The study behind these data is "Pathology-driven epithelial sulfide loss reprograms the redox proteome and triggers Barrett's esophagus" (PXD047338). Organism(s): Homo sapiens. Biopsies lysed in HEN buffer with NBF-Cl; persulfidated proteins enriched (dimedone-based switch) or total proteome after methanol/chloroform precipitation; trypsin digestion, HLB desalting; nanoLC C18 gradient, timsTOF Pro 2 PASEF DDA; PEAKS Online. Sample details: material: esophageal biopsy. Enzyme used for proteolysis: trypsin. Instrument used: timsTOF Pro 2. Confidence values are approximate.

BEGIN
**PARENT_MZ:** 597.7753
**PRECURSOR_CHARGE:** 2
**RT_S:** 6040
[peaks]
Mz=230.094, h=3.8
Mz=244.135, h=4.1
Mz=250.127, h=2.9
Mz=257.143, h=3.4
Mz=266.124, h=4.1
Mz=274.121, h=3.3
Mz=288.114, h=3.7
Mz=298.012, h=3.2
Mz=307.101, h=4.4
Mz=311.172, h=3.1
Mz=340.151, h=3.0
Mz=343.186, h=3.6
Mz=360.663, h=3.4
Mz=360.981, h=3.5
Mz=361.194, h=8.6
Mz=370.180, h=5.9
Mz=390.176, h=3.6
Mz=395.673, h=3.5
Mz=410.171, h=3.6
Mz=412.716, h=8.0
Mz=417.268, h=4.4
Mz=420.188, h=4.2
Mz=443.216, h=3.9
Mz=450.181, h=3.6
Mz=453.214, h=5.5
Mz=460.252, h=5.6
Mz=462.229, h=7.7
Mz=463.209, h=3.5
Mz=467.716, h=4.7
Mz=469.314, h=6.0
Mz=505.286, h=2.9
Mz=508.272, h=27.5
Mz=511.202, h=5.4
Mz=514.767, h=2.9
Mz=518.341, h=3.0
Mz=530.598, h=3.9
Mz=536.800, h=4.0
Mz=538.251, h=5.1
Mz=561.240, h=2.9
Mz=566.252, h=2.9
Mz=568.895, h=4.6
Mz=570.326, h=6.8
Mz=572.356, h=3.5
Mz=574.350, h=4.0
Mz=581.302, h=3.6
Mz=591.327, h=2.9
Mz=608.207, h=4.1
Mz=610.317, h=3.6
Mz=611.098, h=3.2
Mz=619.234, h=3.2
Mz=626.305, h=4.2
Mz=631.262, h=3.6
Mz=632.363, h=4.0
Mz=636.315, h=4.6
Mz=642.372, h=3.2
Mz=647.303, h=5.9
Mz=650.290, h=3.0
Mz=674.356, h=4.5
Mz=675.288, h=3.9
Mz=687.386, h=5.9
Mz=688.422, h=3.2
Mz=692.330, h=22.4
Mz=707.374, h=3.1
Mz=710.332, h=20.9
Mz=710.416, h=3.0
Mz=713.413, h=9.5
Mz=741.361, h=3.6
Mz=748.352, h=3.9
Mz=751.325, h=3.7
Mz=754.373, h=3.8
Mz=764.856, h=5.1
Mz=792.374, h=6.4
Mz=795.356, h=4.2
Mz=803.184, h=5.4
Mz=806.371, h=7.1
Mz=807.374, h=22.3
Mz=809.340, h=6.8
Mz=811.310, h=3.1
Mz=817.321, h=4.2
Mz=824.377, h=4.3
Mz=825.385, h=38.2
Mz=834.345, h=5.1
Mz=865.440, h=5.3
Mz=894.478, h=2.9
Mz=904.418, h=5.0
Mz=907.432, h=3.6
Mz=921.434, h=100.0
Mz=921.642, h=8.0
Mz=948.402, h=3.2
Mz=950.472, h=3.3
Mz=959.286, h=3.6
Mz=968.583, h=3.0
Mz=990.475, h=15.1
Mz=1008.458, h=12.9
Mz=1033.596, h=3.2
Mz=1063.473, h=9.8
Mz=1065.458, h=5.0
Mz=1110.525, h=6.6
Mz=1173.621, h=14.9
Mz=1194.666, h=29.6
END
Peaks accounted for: 361.194 y2 +WR, 508.272 y3 +F, 710.332 y4 +W(+15.99), 824.377 y5 +N, 921.434 y6 +P, 1008.458 y7 +S, 274.121 b2 +WS, 834.345 b6, 343.186 y2-H2O, 904.418 y6-NH3, 817.321 b6-NH3, 561.240 int(PNW(+15.99)F)
Call: WSPNW(+15.99)FWR [good]
Mods: oxidation on W5 | Elemental formula: C60H71N15O12 | Theoretical neutral mass: 1193.5407 Da | Error: -3.9 ppm | Backbone bonds with an ion: 6 of 7 | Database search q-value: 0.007 | Protein match: Mucin-21 (MUC21, Q5SSG8) | Location: 542-549 | Taxon: Homo sapiens | Neutral mass: 1193.536 Da | Order taken from the database: W7-R8